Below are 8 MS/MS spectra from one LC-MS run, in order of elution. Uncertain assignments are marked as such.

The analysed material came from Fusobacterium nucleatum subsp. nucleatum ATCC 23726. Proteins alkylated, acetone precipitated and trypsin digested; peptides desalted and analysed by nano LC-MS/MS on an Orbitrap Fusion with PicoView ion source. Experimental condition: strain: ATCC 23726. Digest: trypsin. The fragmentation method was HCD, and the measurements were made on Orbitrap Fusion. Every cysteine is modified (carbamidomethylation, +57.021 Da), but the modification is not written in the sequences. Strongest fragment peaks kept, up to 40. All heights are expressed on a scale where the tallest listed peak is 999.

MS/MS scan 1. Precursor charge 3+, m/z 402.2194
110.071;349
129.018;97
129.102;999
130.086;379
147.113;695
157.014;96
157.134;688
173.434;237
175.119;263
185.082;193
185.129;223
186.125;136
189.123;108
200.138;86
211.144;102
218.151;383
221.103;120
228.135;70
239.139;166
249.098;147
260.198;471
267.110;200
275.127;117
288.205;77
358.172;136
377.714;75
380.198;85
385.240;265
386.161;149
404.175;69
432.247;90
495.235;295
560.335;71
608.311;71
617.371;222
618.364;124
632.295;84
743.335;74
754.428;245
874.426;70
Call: ALEHHGKGDLK (confidence 99%)
Peak assignments: 110.071 -> H immonium | 129.102 -> y1-H2O | 130.086 -> y1-NH3 | 147.113 -> y1 | 157.134 -> a2 | 185.129 -> b2 | 186.125 -> internal GK | 249.098 -> internal EH-H2O | 260.198 -> y2 | 267.110 -> internal EH | 275.127 -> internal HH | 358.172 -> internal GKGD | 377.714 -> y7++ | 432.247 -> y4 | 560.335 -> y5 | 617.371 -> y6 | 754.428 -> y7

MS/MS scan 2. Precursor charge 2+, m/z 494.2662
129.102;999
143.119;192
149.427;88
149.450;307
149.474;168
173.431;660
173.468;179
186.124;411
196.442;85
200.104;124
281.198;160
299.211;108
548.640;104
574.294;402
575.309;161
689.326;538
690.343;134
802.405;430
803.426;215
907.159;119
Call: unidentified

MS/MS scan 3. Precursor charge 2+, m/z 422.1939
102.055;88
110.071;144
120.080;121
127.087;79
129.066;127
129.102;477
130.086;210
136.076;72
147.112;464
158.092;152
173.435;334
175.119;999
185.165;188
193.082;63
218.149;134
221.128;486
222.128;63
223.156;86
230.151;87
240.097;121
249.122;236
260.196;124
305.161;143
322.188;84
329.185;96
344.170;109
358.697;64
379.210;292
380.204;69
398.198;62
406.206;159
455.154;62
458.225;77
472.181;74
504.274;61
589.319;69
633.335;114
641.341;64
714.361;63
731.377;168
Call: unknown

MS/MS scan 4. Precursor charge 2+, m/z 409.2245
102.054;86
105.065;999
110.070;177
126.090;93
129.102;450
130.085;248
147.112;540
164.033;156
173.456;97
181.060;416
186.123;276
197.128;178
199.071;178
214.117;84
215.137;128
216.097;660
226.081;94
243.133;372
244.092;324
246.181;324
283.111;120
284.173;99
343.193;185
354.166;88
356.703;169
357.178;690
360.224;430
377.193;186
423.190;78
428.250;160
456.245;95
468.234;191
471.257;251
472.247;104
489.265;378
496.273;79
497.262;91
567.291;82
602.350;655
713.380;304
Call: SQLENVK (confidence 90%)
Peak assignments: 102.054 -> E immonium | 129.102 -> y1-H2O | 130.085 -> y1-NH3 | 147.112 -> y1 | 186.123 -> internal NV-CO | 199.071 -> b2-NH3 | 214.117 -> internal NV | 215.137 -> internal LE-CO | 216.097 -> b2 | 226.081 -> internal EN-H2O | 243.133 -> internal LE | 244.092 -> internal EN | 246.181 -> y2 | 343.193 -> y3-NH3 | 356.703 -> y6-H2O++ | 357.178 -> internal LEN | 360.224 -> y3 | 456.245 -> internal LENV | 471.257 -> y4-H2O | 489.265 -> y4 | 602.350 -> y5 | 713.380 -> y6-NH3

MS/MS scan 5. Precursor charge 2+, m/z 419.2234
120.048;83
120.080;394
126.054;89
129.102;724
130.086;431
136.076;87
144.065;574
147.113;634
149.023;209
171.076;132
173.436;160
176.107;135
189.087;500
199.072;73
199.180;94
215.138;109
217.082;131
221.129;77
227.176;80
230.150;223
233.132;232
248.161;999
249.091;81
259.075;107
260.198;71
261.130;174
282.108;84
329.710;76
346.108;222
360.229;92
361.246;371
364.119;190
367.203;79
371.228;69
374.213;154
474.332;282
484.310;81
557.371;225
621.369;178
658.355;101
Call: DTM[Oxidation]IITK (confidence 85%); alternatively something else (confidence 15%)
Peak assignments: 129.102 -> y1-H2O | 130.086 -> y1-NH3 | 147.113 -> y1 | 189.087 -> a2 | 199.072 -> b2-H2O | 199.180 -> internal II-CO | 215.138 -> internal IT | 217.082 -> b2 | 227.176 -> internal II | 230.150 -> y2-H2O | 233.132 -> internal M[Oxidation]I-CO | 248.161 -> y2 | 249.091 -> internal TM[Oxidation] | 261.130 -> internal M[Oxidation]I | 346.108 -> b3-H2O | 361.246 -> y3 | 364.119 -> b3 | 374.213 -> internal M[Oxidation]II | 474.332 -> y4 | 557.371 -> y5-CH4SO | 621.369 -> y5

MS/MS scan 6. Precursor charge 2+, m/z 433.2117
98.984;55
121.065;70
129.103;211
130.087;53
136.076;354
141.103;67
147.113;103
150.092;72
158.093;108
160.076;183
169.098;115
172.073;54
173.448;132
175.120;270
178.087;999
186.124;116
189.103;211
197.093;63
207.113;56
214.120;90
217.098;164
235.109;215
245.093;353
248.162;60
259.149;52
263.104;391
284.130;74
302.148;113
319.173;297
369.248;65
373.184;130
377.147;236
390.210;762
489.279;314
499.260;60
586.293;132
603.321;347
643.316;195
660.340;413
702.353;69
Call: no confident match

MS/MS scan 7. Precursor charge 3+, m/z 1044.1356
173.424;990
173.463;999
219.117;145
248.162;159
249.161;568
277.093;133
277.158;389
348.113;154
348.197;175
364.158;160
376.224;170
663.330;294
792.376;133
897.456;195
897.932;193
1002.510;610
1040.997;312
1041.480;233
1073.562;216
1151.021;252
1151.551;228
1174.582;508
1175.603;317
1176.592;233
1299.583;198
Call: no peptide assigned

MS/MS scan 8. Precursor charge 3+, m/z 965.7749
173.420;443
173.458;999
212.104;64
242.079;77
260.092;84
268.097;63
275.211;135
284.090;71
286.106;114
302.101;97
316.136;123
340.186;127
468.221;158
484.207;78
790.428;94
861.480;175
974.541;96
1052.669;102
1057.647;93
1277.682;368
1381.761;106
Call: no confident match